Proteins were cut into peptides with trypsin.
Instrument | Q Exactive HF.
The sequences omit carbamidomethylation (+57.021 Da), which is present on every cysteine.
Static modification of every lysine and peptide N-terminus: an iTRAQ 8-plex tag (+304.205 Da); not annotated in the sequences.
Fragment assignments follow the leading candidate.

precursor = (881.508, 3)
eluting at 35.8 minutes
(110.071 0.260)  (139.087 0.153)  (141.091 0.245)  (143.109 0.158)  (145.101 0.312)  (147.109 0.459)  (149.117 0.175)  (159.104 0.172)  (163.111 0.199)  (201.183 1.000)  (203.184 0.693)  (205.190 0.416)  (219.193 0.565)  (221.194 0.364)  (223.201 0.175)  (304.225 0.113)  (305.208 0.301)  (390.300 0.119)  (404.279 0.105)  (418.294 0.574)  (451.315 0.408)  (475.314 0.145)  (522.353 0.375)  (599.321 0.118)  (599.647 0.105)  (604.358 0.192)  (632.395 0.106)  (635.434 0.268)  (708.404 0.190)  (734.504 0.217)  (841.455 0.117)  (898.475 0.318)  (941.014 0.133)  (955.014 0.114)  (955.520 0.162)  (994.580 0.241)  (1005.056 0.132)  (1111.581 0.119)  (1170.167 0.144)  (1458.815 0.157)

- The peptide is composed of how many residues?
  Number of residues: 15.

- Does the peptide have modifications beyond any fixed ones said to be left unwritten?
  No, there is none to report.

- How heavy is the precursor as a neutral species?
  The neutral mass is 2641.502 Da, from (m/z − 1.00728) × 3.

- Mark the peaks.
  b1 at 418.29 | y1 at 451.32 | y2 at 522.35 | b10++ at 898.48 | tag ion at 305.21 | y3 at 635.43 | Imm-H at 110.07 | y4 at 734.50 | b3 at 604.36 | b7++ at 708.40 | b11++ M+1 at 955.52 | b2 at 475.31 | a1 at 390.30 | b9++ at 841.46 | b11++ at 955.01

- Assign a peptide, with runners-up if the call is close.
  LGETYKDHENIVIAK - 99%

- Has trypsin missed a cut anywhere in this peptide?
  Number missed: 1, directly after K6.

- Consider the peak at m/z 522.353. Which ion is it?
  Assignment for m/z 522.353: y2, i.e. the last 2 residues (AK), charge 1+.

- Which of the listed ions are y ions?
  y1, y2, y3 and y4.

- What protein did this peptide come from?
  Protein disulfide-isomerase (A0A8C2S2P6), residues 412 to 426 (shared; other genes: 3).